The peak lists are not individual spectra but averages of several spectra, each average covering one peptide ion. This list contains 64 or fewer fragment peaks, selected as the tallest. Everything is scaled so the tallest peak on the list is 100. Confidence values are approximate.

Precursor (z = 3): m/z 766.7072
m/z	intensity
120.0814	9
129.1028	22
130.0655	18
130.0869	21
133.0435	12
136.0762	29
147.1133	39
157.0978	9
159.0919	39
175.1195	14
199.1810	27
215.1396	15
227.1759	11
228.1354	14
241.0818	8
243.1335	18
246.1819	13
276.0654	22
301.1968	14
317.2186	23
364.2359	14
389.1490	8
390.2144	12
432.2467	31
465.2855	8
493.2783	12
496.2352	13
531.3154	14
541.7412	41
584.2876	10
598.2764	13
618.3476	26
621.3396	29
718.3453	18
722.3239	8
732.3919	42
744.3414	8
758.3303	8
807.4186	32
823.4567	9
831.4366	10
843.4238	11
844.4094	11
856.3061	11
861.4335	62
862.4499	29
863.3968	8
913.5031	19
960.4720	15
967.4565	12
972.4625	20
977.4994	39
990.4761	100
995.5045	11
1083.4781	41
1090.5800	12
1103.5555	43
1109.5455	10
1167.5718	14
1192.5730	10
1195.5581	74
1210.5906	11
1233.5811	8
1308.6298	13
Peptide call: LLHEQWC[Carbamidomethyl]DLLEENSVDAVK
Confidence: 99%
Monoisotopic mass: 2297.0998 Da; Bond coverage: 17 of 18; From protein: DNA-directed RNA polymerase subunit beta' (rpoC, P0A8T7); Residues whose order the peaks leave open: none
What each peak is: 129.10 = y1-H2O, 130.09 = y1-NH3, 133.04 = Imm-C(cam), 147.11 = y1, 159.09 = Imm-W, 199.18 = a2, 215.14 = int. LE-CO, 227.18 = b2, 243.13 = int. LE, 246.18 = y2, 276.07 = int. C[Carbamidomethyl]D, 317.22 = y3, 364.24 = b3, 389.15 = int. C[Carbamidomethyl]DL, 432.25 = y4, 465.29 = a4, 493.28 = b4, 531.32 = y5, 541.74 = b8++, 618.35 = y6, 621.34 = b5, 732.39 = y7, 807.42 = b6, 843.42 = y8-H2O, 844.41 = y8-NH3, 861.43 = y8, 862.45 = y8 isotope, 967.46 = b7, 972.46 = y9-H2O, 990.48 = y9, 1103.56 = y10, 1167.57 = a9, 1195.56 = b9

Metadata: Taxonomy: Escherichia coli. Which fragmentation method? HCD.